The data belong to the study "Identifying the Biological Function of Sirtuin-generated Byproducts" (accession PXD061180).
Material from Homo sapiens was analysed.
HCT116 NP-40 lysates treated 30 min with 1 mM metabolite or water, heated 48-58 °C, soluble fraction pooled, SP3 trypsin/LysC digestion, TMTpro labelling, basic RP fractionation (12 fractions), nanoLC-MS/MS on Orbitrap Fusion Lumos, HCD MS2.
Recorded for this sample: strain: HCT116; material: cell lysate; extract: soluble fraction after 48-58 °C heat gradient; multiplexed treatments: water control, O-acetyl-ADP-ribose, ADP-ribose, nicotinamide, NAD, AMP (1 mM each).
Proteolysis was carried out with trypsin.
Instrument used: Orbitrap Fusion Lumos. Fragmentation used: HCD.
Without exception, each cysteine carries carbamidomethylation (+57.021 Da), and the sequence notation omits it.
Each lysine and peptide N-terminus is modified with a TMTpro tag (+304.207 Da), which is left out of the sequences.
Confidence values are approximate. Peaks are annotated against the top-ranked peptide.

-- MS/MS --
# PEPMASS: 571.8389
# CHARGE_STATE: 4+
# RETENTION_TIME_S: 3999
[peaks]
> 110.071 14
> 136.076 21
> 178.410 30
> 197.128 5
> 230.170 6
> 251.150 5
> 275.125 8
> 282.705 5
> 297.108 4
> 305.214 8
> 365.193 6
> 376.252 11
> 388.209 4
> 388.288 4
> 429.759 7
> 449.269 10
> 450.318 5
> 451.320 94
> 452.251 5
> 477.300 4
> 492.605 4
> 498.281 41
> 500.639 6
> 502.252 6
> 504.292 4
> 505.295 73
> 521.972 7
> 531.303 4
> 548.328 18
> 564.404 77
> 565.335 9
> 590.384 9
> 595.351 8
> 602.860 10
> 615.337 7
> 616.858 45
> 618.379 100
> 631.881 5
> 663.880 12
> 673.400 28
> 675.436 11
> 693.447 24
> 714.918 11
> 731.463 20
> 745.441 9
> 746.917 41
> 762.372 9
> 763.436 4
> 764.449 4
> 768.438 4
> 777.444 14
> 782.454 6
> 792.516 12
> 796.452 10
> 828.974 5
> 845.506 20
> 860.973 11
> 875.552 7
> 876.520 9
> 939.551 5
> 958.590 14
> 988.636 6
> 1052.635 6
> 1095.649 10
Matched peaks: 451.320 y1, 564.404 y2, 282.705 y2^2+, 693.447 y3, 792.516 y4, 939.551 y5, 1052.635 y6, 595.351 y7^2+, 663.880 y8^2+, 777.444 y10^2+, 376.252 b1, 505.295 b2, 618.379 b3, 731.463 b4, 845.506 b5, 958.590 b6, 1095.649 b7, 548.328 b7^2+, 616.858 b8^2+, 673.400 b9^2+, 449.269 b9^3+, 746.917 b10^2+, 498.281 b10^3+, 796.452 b11^2+, 531.303 b11^3+, 860.973 b12^2+, 675.436 y3-18, 875.552 y5-64, 988.636 y6-64, 631.881 y8-64^2+, 745.441 y10-64^2+, 768.438 y10-18^2+, 477.300 a2, 590.384 a3, 251.150 internal IH, 275.125 internal HH, 365.193 internal NIH, 388.209 internal IHH, 502.252 internal NIHH, 110.071 imm H, 305.214 tag ion
Sequences that fit:
* AELINIHHLM[+15.9949]VELK [99%]
Elemental formula: C91[13C]14H176N22[15N]4O27S; Monoisotopic mass: 2283.3270 Da; Mass error: -0.2 ppm; Explained intensity: 82%; Protein match: Vacuolar protein sorting-associated protein 52 homolog (VPS52, Q8N1B4); Location: 704-717; Precursor neutral mass: 2283.326 Da; Stretches of unproven order: none